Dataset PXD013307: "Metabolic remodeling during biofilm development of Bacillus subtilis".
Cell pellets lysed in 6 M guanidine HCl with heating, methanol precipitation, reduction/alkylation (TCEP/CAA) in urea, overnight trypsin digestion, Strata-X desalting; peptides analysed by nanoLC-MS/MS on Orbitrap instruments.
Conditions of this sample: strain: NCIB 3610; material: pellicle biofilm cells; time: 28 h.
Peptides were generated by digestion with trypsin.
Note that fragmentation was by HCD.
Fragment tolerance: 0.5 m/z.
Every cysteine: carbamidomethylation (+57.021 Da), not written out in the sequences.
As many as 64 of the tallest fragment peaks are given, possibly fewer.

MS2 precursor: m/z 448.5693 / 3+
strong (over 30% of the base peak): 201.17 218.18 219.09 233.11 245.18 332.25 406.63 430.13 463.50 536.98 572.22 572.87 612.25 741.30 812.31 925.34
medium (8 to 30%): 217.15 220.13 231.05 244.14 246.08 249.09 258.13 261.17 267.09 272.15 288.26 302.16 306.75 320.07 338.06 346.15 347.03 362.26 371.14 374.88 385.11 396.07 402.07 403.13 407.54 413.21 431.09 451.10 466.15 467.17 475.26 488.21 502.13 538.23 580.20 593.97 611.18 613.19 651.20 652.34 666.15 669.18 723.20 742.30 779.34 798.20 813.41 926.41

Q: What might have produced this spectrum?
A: SIAFLAEHEAQK
Match confidence: very strong
Alternatives: none in contention

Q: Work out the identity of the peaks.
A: [(201.17, "b2"), (244.14, "a3"), (258.13, "y2-NH3"), (272.15, "b3"), (302.16, "b6^2"), (306.75, "y5^2"), (346.15, "y3"), (371.14, "y6^2"), (406.63, "y7^2"), (463.50, "y8^2"), (475.26, "y4"), (536.98, "y9^2"), (572.22, "y10^2"), (612.25, "y5"), (613.19, "y5 13C"), (741.30, "y6"), (742.30, "y6 13C"), (812.31, "y7"), (813.41, "y7 13C"), (925.34, "y8"), (926.41, "y8 13C")]

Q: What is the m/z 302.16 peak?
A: Peak at m/z 302.16, assigned b6^2: the first 6 residues (SIAFLA), charge 2+.

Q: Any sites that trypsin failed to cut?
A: Missed cleavages: none.

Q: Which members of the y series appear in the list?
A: y3, y4, y5, y6, y7, y8, y9 and y10.